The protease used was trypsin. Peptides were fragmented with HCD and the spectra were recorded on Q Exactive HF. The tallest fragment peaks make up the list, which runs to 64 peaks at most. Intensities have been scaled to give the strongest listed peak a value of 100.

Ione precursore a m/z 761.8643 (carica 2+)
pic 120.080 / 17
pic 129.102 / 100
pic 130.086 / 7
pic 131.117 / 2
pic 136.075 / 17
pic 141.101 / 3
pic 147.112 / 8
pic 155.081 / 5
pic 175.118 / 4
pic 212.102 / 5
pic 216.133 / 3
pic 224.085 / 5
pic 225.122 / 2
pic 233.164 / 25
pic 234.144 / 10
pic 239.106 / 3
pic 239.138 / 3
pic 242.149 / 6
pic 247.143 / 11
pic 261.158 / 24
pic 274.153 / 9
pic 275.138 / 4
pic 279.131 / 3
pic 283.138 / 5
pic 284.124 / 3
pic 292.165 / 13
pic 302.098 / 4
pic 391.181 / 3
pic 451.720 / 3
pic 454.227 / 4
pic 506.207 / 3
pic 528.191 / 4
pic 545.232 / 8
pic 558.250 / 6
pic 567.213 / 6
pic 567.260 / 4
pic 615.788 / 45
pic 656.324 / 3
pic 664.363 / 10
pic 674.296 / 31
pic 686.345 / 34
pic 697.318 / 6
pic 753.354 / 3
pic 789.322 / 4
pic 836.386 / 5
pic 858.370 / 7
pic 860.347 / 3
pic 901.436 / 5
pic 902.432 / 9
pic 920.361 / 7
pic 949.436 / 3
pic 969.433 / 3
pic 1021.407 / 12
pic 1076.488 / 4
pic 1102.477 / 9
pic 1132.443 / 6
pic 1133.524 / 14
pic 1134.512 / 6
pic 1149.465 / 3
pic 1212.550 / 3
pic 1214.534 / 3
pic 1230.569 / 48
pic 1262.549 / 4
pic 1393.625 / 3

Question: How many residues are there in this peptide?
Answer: 13 residues.

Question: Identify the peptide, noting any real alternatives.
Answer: LFIQTMDPADEDK
Assignment confidence: 90%

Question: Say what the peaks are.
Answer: 120.080 [Imm-F], 129.102 [y1-H2O], 130.086 [y1-NH3], 147.112 [y1], 233.164 [a2], 261.158 [b2], 284.124 [internal DPA], 391.181 [y3], 506.207 [y4], 528.191 [internal PADED], 674.296 [y6], 789.322 [y7], 920.361 [y8], 1021.407 [y9], 1132.443 [y10-NH3], 1149.465 [y10], 1262.549 [y11]